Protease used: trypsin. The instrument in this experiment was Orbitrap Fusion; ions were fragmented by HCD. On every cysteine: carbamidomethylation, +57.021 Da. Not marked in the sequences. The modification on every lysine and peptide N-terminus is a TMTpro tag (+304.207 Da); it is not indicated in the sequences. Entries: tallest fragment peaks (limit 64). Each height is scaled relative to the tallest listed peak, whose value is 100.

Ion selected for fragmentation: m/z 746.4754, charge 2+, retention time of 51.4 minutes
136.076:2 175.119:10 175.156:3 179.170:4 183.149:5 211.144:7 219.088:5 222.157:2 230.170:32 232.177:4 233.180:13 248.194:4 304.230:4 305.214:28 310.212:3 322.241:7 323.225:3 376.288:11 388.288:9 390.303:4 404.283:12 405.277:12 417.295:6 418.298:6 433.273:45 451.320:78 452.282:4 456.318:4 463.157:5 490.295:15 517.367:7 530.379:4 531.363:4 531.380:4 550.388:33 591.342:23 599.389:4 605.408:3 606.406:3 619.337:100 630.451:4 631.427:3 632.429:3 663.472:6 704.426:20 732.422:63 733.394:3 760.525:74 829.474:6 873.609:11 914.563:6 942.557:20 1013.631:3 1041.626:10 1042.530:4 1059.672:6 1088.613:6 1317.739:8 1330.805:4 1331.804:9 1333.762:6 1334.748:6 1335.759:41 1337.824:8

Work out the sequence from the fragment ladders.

The precursor m/z of 746.4754 at charge 2+ translates to a neutral mass of 1490.936 Da.

Series: y; read from: C-terminus; start: water plus a proton (19.018):
y1 451.320: +432.302 = K(+304.21)
y2 550.388: +99.068 = V
y3 663.472: +113.084 = L/I
y4 760.525: +97.053 = P
y5 873.609: +113.084 = L/I
y(n) 1059.672: +186.063 = a gap that could be W, or A + D, or E + G
Remaining mass between the last y ion and MH+: 432.27 = Q with the terminal +304.21

b series, read from the N-terminus, beginning at a proton (1.007):
b1 433.273: +432.266 = Q with the terminal +304.21
b2 490.295: +57.022 = G
b3 619.337: +129.042 = E
b4 732.422: +113.085 = L/I
b5 829.474: +97.052 = P
b6 942.557: +113.083 = L/I
b7 1041.626: +99.069 = V
Whole peptide (MH+, less water) minus the last b ion: 432.31 = K(+304.21)

The matched peptide reads QGELPLVK and has a calculated mass of 1490.932 Da. The mass differences alone cannot distinguish L from I.

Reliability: secure, 99%
Annotated peaks: int LP-CO = 183.15, int LP = 211.14, whole tag = 305.21, int PLV = 310.21, a1 = 405.28, b1 = 433.27, y1 = 451.32, b2 = 490.30, y2 = 550.39, a3 = 591.34, b3 = 619.34, y3 = 663.47, a4 = 704.43, b4 = 732.42, y4 = 760.53, b5 = 829.47, y5 = 873.61, a6 = 914.56, b6 = 942.56, a7 = 1013.63, b7 = 1041.63, y7 = 1059.67